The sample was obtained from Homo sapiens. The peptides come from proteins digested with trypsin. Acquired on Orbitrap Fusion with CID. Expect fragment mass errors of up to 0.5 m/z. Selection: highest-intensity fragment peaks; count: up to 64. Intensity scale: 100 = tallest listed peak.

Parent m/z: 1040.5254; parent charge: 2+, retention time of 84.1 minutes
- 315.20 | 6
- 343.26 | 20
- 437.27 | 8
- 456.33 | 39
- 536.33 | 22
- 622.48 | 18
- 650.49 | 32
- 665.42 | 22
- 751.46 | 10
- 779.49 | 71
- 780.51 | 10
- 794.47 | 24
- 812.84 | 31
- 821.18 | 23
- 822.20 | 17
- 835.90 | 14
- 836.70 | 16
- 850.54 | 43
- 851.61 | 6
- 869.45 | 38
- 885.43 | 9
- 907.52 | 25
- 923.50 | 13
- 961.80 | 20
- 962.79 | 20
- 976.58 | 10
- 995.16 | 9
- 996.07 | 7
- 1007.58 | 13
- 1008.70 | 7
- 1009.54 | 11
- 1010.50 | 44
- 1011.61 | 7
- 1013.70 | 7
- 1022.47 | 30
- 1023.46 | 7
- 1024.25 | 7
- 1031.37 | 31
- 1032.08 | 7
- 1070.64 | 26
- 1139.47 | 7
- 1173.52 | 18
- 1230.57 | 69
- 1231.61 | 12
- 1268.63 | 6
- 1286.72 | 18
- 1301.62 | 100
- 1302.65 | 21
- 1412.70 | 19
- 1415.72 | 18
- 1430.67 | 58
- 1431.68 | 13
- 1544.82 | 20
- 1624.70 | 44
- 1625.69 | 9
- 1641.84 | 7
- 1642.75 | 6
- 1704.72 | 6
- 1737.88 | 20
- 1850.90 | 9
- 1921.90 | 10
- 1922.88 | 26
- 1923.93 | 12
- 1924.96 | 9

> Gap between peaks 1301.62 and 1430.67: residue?
For a gap of 129.05, the match is glutamate (E), with residue mass 129.04.

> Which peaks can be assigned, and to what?
y2 +C(cam)K(tmt) = 536.33, y3 +E = 665.42, y4 +E = 794.47, y5 +E = 923.50, y6 +S = 1010.50, y7 +Y = 1173.52, y8 +G = 1230.57, y9 +A = 1301.62, y10 +E = 1430.67, y11 +H(cam) = 1624.70, y11^2 = 812.84, y12 +I = 1737.88, y12^2 = 869.45, b1 +(tmt)-I = 343.26, b2 +I = 456.33, b3 +H(cam) = 650.49, b4 +E = 779.49, b5 +A = 850.54, b6 +G = 907.52, b7 +Y = 1070.64, b9 +SE = 1286.72, b10 +E = 1415.72, b11 +E = 1544.82, b12 +C(cam) = 1704.72, y10-H2O = 1412.70, b9-H2O = 1268.63, a1 = 315.20, a3 = 622.48, a4 = 751.46, parent-H2O^2 = 1031.37, b4 isotope = 780.51, b5 isotope = 851.61, y6 isotope = 1011.61, y8 isotope = 1231.61, y9 isotope = 1302.65, y10 isotope = 1431.68, y11 isotope = 1625.69

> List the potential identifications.
(tmt)-IIH(cam)EAGYSEEEC(cam)K(tmt) (very likely, 90%)

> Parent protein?
Guanine nucleotide-binding protein G(i) subunit alpha-1 (GNAI1, P63096), residues 55 to 67.